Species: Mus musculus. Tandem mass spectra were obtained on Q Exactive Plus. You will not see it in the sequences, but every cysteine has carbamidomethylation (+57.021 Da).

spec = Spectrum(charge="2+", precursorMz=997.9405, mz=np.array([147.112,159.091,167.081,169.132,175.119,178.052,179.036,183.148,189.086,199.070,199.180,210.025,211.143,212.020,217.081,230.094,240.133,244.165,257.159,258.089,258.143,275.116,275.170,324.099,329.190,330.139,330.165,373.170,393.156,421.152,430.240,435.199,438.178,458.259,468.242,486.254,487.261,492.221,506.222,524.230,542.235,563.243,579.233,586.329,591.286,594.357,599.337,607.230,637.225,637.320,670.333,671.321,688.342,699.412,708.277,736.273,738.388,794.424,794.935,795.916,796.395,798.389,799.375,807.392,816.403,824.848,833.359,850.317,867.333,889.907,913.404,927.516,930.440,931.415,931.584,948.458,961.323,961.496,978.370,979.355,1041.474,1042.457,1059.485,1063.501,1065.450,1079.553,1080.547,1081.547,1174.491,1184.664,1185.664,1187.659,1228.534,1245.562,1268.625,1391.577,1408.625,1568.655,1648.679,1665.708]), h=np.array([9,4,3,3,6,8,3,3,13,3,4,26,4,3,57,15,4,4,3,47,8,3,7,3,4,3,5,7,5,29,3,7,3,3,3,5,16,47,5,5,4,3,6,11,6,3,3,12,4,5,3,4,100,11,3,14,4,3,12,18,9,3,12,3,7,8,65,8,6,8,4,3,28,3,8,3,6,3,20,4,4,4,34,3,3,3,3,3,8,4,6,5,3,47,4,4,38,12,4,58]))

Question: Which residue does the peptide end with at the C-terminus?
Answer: K (lysine).

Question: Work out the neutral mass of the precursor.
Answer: The expression (m/z − 1.00728) × 2 evaluates to 1993.866 Da.

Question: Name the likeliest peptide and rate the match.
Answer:
  SEIPCYWENQPVGCQK (confidence 99%)

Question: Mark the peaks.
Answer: y1 (147.11) | y2 (275.17) | y3 (435.20) | y4 (492.22) | y5 (591.29) | y6 (688.34) | y7 (816.40) | y8 (930.44) | y9 (1059.49) | y10 (1245.56) | y11 (1408.63) | y12 (1568.66) | y13 (1665.71) | y13^2 (833.36) | y14^2 (889.91) | b2 (217.08) | b3 (330.17) | y2-H2O (257.16) | y2-NH3 (258.14) | y6-NH3 (671.32) | y7-NH3 (799.38) | y9-H2O (1041.47) | y9-NH3 (1042.46) | y10-NH3 (1228.53) | y13-NH3 (1648.68) | y13-NH3^2 (824.85) | b2-H2O (199.07) | a2 (189.09) | int(IP-CO) (183.15) | int(IP) (211.14) | int(PC-CO) (230.09) | int(PC) (258.09) | int(CY) (324.10) | int(PCY) (421.15) | int(PVGCQ) (542.24) | int(PCYW) (607.23) | int(PCYWE) (736.27) | int(PCYWEN) (850.32) | imm. W (159.09)

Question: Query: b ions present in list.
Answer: b2 and b3.

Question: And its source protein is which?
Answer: Zinc finger CCCH domain-containing protein 11A (Zc3h11a, Q6NZF1), residues 62 to 77.